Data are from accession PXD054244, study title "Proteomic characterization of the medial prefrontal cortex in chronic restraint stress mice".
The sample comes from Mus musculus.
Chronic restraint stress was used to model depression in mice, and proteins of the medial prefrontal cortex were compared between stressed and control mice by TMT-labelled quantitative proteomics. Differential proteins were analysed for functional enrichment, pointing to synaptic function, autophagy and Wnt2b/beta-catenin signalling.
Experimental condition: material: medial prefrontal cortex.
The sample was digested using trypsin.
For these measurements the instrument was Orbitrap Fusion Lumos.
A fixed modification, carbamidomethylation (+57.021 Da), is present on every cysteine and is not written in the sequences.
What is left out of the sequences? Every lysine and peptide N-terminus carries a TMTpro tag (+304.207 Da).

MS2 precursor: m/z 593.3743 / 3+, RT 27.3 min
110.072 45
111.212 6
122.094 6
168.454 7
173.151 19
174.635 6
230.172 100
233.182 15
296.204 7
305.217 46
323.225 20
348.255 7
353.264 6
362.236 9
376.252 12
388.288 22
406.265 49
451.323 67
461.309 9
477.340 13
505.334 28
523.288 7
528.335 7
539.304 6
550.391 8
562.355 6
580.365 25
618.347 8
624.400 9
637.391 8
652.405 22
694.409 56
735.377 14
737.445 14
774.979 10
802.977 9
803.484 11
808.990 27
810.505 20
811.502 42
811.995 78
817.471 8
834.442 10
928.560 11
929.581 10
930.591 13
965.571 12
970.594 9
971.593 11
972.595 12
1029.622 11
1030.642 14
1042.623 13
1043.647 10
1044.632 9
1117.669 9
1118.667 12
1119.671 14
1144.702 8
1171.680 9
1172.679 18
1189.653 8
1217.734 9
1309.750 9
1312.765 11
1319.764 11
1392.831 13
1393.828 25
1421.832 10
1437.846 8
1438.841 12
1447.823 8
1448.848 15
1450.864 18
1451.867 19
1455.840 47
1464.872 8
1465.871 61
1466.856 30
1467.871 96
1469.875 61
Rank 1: TVFKNEK (confidence 0.99)
Mods: only the fixed ones
Matched intensity: 20%
Bonds covered: 6 of 6
Residues the ladder does not order: none
Interpreted peaks:
mz,ion
305.22,cleaved tag
406.27,b1
451.32,y1
477.34,a2
505.33,b2
562.36,y2-H2O
580.37,y2
637.39,y5^2
652.41,b3
694.41,y3